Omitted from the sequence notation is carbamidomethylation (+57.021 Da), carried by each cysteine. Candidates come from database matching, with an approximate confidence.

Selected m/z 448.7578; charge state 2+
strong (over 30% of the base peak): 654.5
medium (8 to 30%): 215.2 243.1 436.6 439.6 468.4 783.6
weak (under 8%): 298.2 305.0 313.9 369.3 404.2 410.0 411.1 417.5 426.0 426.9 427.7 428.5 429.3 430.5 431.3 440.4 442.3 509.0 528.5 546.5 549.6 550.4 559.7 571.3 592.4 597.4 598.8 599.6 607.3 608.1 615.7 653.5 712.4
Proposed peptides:
1. IEGEVALR[Label:13C(6)15N(4)] (99%)
Modifications: a heavy SILAC label on R8; Molecular formula: C32[13C]6H67N7[15N]4O13; Monoisotopic mass: 895.5003 Da; Bond coverage: 7 of 7; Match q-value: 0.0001; From protein: DNA ligase (ligA, A6QID2); Protein positions: 411-418; Organism: Staphylococcus aureus; Stretches of unproven order: none
Ions assigned:
m/z 654.5: y6
m/z 243.1: b2
m/z 439.6: precursor-H2O²⁺
m/z 215.2: a2
m/z 783.6: y7
m/z 468.4: y4
m/z 369.3: y3
m/z 429.3: b4
m/z 597.4: y5
m/z 712.4: b7
m/z 298.2: y2
m/z 528.5: b5

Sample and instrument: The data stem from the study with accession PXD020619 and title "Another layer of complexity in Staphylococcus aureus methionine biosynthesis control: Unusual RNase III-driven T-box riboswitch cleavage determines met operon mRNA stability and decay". Material from Staphylococcus aureus subsp. aureus str. Newman was analysed. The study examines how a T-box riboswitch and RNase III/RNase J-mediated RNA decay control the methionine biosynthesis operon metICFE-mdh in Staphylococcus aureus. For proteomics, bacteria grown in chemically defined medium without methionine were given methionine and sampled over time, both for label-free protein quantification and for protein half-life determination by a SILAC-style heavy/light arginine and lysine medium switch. Proteins were subjected to digestion with trypsin. Method used for fragmentation: CID. Low-resolution MS/MS; allow 0.5 m/z on fragment masses.